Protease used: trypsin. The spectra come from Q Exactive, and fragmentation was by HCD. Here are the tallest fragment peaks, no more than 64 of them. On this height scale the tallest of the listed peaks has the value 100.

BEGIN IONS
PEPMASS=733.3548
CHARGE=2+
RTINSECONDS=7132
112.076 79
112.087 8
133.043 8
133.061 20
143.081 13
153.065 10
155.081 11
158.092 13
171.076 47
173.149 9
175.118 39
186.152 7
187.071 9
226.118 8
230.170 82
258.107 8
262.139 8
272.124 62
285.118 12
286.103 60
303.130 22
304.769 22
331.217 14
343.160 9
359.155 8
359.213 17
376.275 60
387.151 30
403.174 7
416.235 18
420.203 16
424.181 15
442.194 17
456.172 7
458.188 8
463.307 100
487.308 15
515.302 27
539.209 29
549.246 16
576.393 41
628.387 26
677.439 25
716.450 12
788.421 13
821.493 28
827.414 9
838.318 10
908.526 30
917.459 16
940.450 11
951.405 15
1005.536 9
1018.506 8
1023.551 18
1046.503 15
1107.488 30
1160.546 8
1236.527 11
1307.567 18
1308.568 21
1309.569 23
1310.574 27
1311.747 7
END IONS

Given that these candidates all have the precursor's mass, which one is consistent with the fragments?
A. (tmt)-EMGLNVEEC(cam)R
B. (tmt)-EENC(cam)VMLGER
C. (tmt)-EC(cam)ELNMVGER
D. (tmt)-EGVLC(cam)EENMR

(tmt)-EGVLC(cam)EENMR, labeled D. Matched ions (b and y): 3 for A, 3 for B, 3 for C and 14 for D.

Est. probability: 0.99
Peaks accounted for: 112.087 = Imm-R-NH3, 133.043 = Imm-C(cam), 158.092 = y1-NH3+, 175.118 = y1+, 230.170 = whole tag, 331.217 = a1+, 359.213 = b1+, 403.174 = y3-NH3+, 416.235 = b2+, 420.203 = y3+, 487.308 = a3+, 515.302 = b3+, 549.246 = y4+, 628.387 = b4+, 788.421 = b5+, 838.318 = y6+, 917.459 = b6+, 951.405 = y7+, 1018.506 = a7+, 1046.503 = b7+, 1107.488 = y9+, 1160.546 = b8+